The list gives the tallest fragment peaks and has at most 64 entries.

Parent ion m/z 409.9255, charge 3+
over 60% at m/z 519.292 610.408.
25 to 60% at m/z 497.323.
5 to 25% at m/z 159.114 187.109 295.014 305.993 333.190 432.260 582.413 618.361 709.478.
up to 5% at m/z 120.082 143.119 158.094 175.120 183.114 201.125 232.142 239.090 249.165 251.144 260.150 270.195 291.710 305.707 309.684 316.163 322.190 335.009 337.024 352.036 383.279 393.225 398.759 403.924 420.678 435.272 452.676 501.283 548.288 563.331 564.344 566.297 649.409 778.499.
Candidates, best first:
  RLLNIVSVTGR (99%)
Modified residues: none
Calculated monoisotopic mass: 1226.7459 Da
Precursor error: +7.1 ppm
Share of listed intensity explained: 84%
Backbone bonds with an ion: 9 of 10
Species: Homo sapiens
Order not fixed by the main ion series: R1-L2
Ions assigned: 175.120: y1+, 232.142: y2+, 333.190: y3+, 432.260: y4+, 519.292: y5+, 260.150: y5++, 618.361: y6+, 309.684: y6++, 270.195: b2+, 383.279: b3+, 497.323: b4+, 249.165: b4++, 610.408: b5+, 305.707: b5++, 709.478: b6+, 398.759: b7++, 158.094: y1-NH3+, 316.163: y3-NH3+, 501.283: y5-H2O+, 251.144: y5-H2O++, 778.499: b7-H2O+, 582.413: a5+, 403.924: precursor-H2O+++, 159.114: int VS-CO, 183.114: int VT-H2O, 187.109: int VS, 201.125: int VT

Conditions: Taxon: Homo sapiens. Proteins were digested with trypsin. For these spectra the fragmentation method was HCD.